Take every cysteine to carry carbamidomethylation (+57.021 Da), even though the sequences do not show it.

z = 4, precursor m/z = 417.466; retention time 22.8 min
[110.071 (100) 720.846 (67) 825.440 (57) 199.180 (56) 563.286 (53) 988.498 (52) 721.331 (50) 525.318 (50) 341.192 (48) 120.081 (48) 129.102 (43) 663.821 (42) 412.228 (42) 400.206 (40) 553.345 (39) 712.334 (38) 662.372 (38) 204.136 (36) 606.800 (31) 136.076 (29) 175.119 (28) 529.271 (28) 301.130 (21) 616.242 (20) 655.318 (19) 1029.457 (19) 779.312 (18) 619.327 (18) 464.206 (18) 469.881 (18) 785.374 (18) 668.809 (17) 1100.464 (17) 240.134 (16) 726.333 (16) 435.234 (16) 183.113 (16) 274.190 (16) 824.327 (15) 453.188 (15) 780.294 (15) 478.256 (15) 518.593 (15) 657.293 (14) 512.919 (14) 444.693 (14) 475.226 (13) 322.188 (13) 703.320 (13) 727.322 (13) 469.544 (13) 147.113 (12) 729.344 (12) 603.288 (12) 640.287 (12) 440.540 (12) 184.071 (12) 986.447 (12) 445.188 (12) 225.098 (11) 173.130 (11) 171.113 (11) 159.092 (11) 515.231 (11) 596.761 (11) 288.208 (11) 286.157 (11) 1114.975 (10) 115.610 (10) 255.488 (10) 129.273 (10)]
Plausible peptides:
1. LLNNSHYYHLAHGK (99%)
Modifications: none
Monoisotopic mass: 1665.8376 Da
Source protein: Dihydrolipoyl dehydrogenase, mitochondrial (Dld, Q6P6R2)
Protein positions: 91-104
Observed mass: 1665.835 Da
Order not shown by the fragments: none
Interpreted peaks: {"imm(H)": 110.071, "y1-H2O+": 129.102, "imm(Y)": 136.076, "y1+": 147.113, "a2+": 199.180, "y2+": 204.136, "SH internal": 225.098, "HY internal": 301.130, "HLA internal": 322.188, "y3+": 341.192, "y4+": 412.228, "NNSH internal": 453.188, "y13+++": 518.593, "y5+": 525.318, "y9++": 563.286, "y10++": 606.800, "b11-NH3++": 655.318, "y6+": 662.372, "b11++": 663.821, "y12-NH3++": 712.334, "y12++": 720.846, "y7+": 825.440, "y8+": 988.498}

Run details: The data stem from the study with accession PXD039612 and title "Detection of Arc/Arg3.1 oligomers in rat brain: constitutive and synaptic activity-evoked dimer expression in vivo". The analysed material came from Rattus norvegicus. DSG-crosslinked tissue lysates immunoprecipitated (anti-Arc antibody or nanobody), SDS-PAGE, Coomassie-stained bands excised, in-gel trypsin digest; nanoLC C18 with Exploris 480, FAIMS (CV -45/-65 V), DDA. Protein cleavage by trypsin. Fragmentation: HCD; instrument: Orbitrap Exploris 480.